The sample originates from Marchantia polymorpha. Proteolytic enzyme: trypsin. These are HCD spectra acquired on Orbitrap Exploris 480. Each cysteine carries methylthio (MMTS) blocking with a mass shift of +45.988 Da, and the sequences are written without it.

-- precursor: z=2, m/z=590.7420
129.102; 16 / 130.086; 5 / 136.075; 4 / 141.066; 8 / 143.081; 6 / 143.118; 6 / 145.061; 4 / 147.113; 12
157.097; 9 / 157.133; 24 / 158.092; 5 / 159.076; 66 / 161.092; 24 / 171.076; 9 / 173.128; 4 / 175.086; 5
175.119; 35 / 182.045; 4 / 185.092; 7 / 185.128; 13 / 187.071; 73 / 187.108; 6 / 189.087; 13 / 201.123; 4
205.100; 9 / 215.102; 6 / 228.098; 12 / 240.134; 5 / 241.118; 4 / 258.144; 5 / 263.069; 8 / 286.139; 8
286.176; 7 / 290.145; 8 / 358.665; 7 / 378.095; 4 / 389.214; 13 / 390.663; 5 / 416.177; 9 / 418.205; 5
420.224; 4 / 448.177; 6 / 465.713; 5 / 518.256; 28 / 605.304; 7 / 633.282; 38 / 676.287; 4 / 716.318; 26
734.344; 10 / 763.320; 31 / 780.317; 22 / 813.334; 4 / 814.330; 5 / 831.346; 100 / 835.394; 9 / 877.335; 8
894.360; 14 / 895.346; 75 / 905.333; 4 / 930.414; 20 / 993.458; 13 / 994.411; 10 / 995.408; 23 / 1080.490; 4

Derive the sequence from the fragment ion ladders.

Precursor m/z = 590.7420, charge = 2+, neutral mass = 1179.469 Da.

y ions: C-terminus first, starting mass water plus a proton (19.018):
y1 175.119: +156.101 = R
y2 290.145: +115.026 = D
y3 389.214: +99.069 = V
y4 518.256: +129.042 = E
y5 633.282: +115.026 = D
y6 780.317: +147.035 = M(+15.99)
y7 895.346: +115.029 = D
y8 994.411: +99.065 = V
Remaining mass between the last y ion and MH+: 186.07 = a gap that may be W, or A + D, or E + G (this step gives no order)

For the b series, read from the N-terminus and start from a proton (1.007):
b? 187.071: +186.064 = a gap that may be W, or A + D, or E + G (this step gives no order)
b? 286.139: +99.068 = V

These singly charged ions give only part of the sequence: {186.064}VDM[Oxidation]DEVDR.

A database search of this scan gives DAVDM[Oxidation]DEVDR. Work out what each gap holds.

The gap of 186.064 is DA, calculated 186.064.
Whole peptide: calculated 1179.471 Da, measured 1179.469.

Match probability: 99%
Peak identities: 175.119 -> y1 | 290.145 -> y2 | 389.214 -> y3 | 518.256 -> y4 | 633.282 -> y5 | 780.317 -> y6 | 390.663 -> y6^2 | 895.346 -> y7 | 448.177 -> y7^2 | 994.411 -> y8 | 187.071 -> b2 | 286.139 -> b3 | 158.092 -> y1-NH3 | 716.318 -> y6-CH4SO | 358.665 -> y6-CH4SO^2 | 831.346 -> y7-CH4SO | 877.335 -> y7-H2O | 416.177 -> y7-CH4SO^2 | 930.414 -> y8-CH4SO | 159.076 -> a2 | 258.144 -> a3 | 187.108 -> internal VD-CO | 215.102 -> internal VD | 263.069 -> internal DM[Oxidation] | 378.095 -> internal DM[Oxidation]D